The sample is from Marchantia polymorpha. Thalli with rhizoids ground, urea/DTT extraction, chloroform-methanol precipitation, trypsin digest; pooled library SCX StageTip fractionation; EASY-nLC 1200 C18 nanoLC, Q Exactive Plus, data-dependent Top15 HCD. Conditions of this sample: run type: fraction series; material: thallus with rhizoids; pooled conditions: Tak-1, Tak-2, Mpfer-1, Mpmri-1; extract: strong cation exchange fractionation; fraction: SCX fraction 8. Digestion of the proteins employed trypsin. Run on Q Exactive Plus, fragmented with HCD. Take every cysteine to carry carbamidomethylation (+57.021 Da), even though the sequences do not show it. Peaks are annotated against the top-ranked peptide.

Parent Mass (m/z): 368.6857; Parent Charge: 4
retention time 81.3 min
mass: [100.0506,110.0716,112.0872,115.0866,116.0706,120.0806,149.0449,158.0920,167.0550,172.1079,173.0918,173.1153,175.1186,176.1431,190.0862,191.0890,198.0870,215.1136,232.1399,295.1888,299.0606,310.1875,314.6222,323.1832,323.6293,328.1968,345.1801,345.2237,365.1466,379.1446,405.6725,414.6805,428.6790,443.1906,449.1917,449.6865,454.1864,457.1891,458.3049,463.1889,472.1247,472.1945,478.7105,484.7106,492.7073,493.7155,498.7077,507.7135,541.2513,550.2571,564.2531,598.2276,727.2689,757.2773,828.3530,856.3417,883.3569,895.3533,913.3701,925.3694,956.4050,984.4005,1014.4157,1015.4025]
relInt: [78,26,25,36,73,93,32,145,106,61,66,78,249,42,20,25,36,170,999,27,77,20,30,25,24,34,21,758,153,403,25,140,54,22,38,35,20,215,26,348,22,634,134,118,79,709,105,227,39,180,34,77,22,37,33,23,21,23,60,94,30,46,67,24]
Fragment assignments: 175.1186 -> y1, 232.1399 -> y2, 345.2237 -> y3, 173.1153 -> y3 2+, 458.3049 -> y4, 757.2773 -> b7, 856.3417 -> b8, 1014.4157 -> b10, 158.0920 -> y1-NH3, 215.1136 -> y2-NH3, 328.1968 -> y3-NH3, 925.3694 -> b9-H2O, 828.3530 -> a8, 112.0872 -> R-NH3 immonium, 120.0806 -> F immonium
Ranked matches:
  FVQAGSEVSALLGR with a calcium ion in place of two protons (+37.947 Da); the site is not settled | tentative, 40%